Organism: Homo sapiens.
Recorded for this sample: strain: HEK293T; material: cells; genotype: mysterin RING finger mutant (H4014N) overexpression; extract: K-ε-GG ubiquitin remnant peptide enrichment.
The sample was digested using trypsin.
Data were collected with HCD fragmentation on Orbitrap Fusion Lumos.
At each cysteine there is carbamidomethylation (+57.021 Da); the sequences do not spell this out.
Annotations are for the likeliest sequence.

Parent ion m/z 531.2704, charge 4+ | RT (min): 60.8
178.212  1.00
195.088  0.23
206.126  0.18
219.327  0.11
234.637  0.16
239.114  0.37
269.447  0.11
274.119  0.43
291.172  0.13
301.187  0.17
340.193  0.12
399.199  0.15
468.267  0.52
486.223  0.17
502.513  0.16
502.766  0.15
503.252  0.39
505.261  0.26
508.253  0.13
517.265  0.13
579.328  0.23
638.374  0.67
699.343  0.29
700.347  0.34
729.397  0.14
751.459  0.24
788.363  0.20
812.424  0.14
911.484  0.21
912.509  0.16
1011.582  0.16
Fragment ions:
ion	m/z
y3++	206.126
y4	468.267
y4++	234.637
y6	638.374
y7	751.459
y16++++	502.513
a2	274.119
y16++++ isotope	502.766
Best candidate: DWK(+114.04)NQDHYAVLGLGHVR
Certainty: good, 90%
PTMs: a diglycine remnant of ubiquitin on K3 | Molecular formula: C94H140N30O27 | Calculated mass: 2121.0504 Da | Error: +1.0 ppm | Intensity explained: 32% | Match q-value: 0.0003